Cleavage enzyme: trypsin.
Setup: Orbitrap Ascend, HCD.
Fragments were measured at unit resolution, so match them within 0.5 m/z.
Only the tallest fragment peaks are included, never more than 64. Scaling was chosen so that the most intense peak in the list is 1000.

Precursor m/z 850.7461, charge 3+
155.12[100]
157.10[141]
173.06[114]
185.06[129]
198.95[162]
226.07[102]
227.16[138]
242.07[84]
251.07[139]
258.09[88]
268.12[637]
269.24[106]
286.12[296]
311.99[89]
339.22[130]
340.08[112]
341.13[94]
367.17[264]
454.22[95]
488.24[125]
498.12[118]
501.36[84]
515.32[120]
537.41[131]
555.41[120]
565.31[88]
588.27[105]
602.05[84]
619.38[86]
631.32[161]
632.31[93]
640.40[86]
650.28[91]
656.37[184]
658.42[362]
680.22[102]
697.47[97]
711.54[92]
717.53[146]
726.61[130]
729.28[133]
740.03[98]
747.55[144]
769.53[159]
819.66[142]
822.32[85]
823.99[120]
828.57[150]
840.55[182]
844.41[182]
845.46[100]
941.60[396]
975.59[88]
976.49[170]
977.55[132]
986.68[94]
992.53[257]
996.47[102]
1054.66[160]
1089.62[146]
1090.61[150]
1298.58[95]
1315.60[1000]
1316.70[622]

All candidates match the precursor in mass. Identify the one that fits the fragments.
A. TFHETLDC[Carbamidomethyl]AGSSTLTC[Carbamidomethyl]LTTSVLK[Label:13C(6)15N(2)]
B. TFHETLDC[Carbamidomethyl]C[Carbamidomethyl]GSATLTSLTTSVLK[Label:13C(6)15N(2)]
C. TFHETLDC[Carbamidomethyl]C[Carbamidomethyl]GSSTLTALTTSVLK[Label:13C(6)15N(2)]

TFHETLDC[Carbamidomethyl]C[Carbamidomethyl]GSSTLTALTTSVLK[Label:13C(6)15N(2)], labeled C. Tally of matched b and y ions: 12 for A, 12 for B and 15 for C.

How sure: 0.99
What each peak is: 268.12 y2; 941.60 y9; 367.17 y3; 656.37 y6; 844.41 b7; 840.55 y8; 1054.66 y10; 769.53 y7; 729.28 b6; 515.32 b4; 555.41 y5; 588.27 a5; 845.46 b7 iso1; 155.12 y1; 740.03 b13-H2O²⁺; 454.22 y4; 258.09 b4²⁺